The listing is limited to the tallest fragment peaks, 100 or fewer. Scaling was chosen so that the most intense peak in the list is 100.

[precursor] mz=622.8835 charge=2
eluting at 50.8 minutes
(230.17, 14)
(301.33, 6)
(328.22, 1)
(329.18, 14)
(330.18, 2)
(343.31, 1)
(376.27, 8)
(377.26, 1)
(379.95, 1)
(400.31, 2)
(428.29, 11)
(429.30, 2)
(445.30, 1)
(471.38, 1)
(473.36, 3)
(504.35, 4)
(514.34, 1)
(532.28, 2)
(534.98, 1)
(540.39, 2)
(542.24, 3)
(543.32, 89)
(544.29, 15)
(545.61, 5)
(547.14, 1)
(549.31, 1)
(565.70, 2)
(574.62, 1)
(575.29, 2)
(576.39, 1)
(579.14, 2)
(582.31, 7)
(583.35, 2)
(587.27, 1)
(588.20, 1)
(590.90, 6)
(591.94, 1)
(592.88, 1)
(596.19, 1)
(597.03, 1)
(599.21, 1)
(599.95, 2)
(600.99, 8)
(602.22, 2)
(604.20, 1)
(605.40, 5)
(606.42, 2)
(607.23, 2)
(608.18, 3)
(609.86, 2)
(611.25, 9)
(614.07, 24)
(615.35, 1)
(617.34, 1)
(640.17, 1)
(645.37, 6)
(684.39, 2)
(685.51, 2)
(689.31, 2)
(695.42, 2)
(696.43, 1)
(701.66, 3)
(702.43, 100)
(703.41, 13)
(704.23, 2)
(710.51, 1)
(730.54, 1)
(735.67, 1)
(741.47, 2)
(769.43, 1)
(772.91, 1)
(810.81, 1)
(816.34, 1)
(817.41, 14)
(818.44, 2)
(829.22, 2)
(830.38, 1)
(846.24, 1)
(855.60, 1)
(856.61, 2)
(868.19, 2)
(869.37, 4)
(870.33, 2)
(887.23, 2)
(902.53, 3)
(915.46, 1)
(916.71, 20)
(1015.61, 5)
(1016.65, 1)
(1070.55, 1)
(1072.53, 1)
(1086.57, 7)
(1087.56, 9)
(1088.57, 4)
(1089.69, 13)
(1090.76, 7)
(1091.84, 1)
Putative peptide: [TMT6plex]-VVN[Deamidated]PTQK[TMT6plex] - firm
Calculated monoisotopic mass: 1243.7542 Da; Intensity explained: 63%; Cleavages seen: 6 of 6; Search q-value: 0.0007; Measured neutral mass: 1243.752 Da; Residues whose order the peaks leave open: none
Assigned peaks:
301.33: a1
329.18: b1
376.27: y1
377.26: y1 13C
400.31: a2
428.29: b2
429.30: b2 13C
504.35: y2
543.32: b3
544.29: b3 13C
605.40: y3
606.42: y3 13C
614.07: precursor-H2O++
684.39: y4-H2O
702.43: y4
703.41: y4 13C
817.41: y5
818.44: y5 13C
869.37: b6
870.33: b6 13C
916.71: y6

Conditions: The sample originates from Homo sapiens. The sample: material: bronchoalveolar lavage fluid supernatant; mixed groups: active TB pretreatment and end of treatment in one TMT set; extract: albumin and IgG depleted, C18 StageTip fractionated peptides; fraction: fraction 5. Protease used: trypsin. Instrument: Orbitrap Fusion Lumos, CID. MS2 resolution: low (0.5 m/z tolerance).